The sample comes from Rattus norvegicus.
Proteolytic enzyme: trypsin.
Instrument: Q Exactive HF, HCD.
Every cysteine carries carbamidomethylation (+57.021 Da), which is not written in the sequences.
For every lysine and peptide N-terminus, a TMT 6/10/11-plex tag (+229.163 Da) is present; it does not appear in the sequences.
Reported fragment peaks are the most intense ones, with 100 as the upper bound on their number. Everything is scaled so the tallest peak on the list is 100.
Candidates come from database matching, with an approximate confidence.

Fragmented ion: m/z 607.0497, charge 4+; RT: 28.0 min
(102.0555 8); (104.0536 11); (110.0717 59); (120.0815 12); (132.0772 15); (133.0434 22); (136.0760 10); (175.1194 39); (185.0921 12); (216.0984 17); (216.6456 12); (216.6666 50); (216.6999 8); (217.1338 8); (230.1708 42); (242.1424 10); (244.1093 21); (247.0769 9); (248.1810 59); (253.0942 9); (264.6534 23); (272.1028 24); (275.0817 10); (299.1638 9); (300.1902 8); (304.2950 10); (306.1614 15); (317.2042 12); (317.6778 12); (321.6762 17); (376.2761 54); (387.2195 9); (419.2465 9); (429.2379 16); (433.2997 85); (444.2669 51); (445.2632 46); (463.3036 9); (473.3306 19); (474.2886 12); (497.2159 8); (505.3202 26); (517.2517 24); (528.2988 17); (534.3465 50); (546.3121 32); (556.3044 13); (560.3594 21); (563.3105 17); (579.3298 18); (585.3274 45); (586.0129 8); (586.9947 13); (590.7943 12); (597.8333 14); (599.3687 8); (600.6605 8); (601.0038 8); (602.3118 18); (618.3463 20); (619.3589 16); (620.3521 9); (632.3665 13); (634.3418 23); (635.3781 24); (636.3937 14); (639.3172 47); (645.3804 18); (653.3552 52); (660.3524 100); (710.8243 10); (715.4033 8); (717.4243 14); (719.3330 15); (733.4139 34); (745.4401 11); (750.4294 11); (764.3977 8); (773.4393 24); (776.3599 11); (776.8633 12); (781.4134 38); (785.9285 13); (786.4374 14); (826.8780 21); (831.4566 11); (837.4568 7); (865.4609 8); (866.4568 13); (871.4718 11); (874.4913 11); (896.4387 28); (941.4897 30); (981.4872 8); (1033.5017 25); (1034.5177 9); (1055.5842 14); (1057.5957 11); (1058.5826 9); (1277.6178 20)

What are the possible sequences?
SQTNLTNCPFHDQPHLMR
Reliability: 0.99
Not ruled out: n/a

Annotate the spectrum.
{"660.3524": "b_4", "110.0717": "H immonium", "653.3552": "y_5", "639.3172": "y_10++", "445.2632": "b_2", "230.1708": "cleaved tag", "175.1194": "y_1", "781.4134": "y_6", "546.3121": "b_3", "896.4387": "y_7", "1033.5017": "y_8", "517.2517": "y_8++", "773.4393": "b_5", "133.0434": "C(cam) immonium", "826.8780": "y_13++", "1277.6178": "y_10", "528.2988": "b_3-H2O", "719.3330": "y_11++", "306.1614": "y_2", "556.3044": "y_4", "776.8633": "y_12++ 13C", "590.7943": "y_9++", "120.0815": "F immonium", "317.2042": "b_1", "745.4401": "a_5", "776.3599": "y_12++", "104.0536": "M immonium", "874.4913": "b_6", "710.8243": "y_11-NH3++", "419.2465": "y_3", "764.3977": "y_6-NH3", "497.2159": "internal PFHD"}
Probably co-isolated: SM(+15.99)VAVMDSDTTGK (3+), giving y_1 376.2761, y_2 433.2997, y_3 534.3465, b_3 563.3105, b_4 634.3418, b_5 733.4139, y_6 837.4568